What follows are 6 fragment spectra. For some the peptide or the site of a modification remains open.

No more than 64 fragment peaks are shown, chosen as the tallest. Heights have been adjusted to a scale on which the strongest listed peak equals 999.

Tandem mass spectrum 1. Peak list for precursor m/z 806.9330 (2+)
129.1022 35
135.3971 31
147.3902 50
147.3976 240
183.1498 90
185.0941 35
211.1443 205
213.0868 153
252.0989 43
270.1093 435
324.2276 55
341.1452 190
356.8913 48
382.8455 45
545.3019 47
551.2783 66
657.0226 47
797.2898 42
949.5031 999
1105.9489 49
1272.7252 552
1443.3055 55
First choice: DPGAPLIPFSGALETK, probability 0.90
Calculated mass: 1611.8508 Da
Matched intensity: 81%
Peptide ends: one end was not made by the enzyme
Fragment ions:
949.5031	y9
1272.7252	y12
213.0868	b2
270.1093	b3
341.1452	b4
551.2783	b6
129.1022	y1-H2O
252.0989	b3-H2O
185.0941	a2
183.1498	internal PL-CO
211.1443	internal PL
324.2276	internal PLI

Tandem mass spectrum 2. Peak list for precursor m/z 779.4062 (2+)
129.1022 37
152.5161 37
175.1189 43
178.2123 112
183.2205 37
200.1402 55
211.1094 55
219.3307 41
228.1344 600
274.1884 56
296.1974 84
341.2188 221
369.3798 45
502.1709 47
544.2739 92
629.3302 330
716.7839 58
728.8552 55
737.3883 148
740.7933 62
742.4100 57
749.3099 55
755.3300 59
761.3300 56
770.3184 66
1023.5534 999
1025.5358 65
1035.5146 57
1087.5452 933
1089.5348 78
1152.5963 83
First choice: LNLEPTM(ox)LPEEVR selected as M+1, probability 0.95
Calculated mass: 1555.7916 Da
Matched intensity: 76%
Protein's organism: Trichoplusia ni
Fragment ions:
175.1189	y1
274.1884	y2
629.3302	y5
742.4100	y6
1087.5452	y9
544.2739	y9++
228.1344	b2
341.2188	b3
1025.5358	b9
1023.5534	y9-CH4SO
1152.5963	y10-CH4SO
211.1094	b2-NH3
200.1402	a2

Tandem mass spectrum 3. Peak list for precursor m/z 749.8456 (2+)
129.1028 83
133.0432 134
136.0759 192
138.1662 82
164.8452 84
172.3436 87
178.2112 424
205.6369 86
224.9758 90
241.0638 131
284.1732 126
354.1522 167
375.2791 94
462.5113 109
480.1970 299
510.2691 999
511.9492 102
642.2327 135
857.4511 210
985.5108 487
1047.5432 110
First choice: C(pyrocam)PLC(cam)GASFLPEHK, probability 0.75; something unlisted, probability 0.25
Fragment ions:
284.1732	y2
510.2691	y4
857.4511	y7
985.5108	y9
241.0638	b2
354.1522	b3
642.2327	b6
129.1028	y1-H2O
133.0432	imm(C(cam))

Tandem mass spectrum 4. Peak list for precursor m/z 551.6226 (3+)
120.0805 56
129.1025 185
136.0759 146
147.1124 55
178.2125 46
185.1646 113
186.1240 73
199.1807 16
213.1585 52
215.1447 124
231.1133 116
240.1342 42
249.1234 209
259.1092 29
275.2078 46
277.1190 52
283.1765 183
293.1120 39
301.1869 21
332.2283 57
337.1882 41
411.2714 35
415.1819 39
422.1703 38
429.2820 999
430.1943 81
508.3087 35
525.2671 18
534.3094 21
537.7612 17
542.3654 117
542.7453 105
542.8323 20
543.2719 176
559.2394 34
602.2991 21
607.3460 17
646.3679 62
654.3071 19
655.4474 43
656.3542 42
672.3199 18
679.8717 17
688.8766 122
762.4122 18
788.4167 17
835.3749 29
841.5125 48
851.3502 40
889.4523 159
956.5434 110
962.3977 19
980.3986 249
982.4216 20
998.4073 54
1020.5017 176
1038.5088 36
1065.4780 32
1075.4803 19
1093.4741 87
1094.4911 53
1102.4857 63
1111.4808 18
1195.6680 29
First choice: EFYEKN(deam)GELLPGKK, probability 0.99
Calculated mass: 1651.8457 Da
Matched intensity: 68%
Protein's organism: Trichoplusia ni
Fragment ions:
147.1124	y1
275.2078	y2
332.2283	y3
429.2820	y4
215.1447	y4++
542.3654	y5
655.4474	y6
841.5125	y8
956.5434	y9
607.3460	y11++
688.8766	y12++
762.4122	y13++
277.1190	b2
998.4073	b8
1111.4808	b9
129.1025	y1-H2O
411.2714	y4-H2O
534.3094	y10-NH3++
1195.6680	y11-H2O
679.8717	y12-H2O++
259.1092	b2-H2O
422.1703	b3-H2O
851.3502	b7-H2O
980.3986	b8-H2O
1093.4741	b9-H2O
249.1234	a2
186.1240	internal GK
283.1765	internal PGK
293.1120	internal YE
415.1819	internal N(deam)GEL
430.1943	internal EKN(deam)G
120.0805	imm(F)
136.0759	imm(Y)

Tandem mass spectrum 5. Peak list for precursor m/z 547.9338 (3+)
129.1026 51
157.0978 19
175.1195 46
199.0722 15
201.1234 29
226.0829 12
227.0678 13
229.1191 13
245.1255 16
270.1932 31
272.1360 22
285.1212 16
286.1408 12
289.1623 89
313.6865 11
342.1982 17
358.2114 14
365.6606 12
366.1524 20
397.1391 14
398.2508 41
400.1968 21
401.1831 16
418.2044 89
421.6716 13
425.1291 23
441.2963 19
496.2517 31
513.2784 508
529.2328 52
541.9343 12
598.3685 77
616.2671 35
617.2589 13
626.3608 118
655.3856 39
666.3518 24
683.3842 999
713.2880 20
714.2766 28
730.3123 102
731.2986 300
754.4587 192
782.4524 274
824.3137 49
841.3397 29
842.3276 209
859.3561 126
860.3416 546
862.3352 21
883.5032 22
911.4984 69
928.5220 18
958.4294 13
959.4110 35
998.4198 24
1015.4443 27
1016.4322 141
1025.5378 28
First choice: unknown

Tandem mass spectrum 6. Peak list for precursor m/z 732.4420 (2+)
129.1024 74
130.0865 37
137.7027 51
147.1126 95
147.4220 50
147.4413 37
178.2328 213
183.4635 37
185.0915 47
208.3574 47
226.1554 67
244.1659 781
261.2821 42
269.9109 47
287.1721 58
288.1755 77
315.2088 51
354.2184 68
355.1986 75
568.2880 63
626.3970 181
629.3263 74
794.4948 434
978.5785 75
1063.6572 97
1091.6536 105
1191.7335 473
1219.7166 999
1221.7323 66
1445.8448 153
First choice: RLLATAPAPSLQPK selected as M+1, probability 0.90
Calculated mass: 1461.8667 Da
Matched intensity: 66%
Protein's organism: Trichoplusia ni
Fragment ions:
147.1126	y1
244.1659	y2
626.3970	b6
794.4948	b8
978.5785	b10
1091.6536	b11
1219.7166	b12
129.1024	y1-H2O
130.0865	y1-NH3
226.1554	y2-H2O
355.1986	y3-NH3
1063.6572	a11
185.0915	internal PS

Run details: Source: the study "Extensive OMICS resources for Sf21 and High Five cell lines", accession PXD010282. The study's record names Spodoptera frugiperda and Trichoplusia ni. Proteogenomic resource study building genome assemblies and gene predictions for the insect cell lines Sf21 (Spodoptera frugiperda) and High Five (Trichoplusia ni). Deep proteomes of each cell line were acquired to validate predicted genes; there is no experimental treatment. Cleaved with trypsin. Peaks come from MaxQuant's processed lists, in which most multiply charged fragments are given as 1+.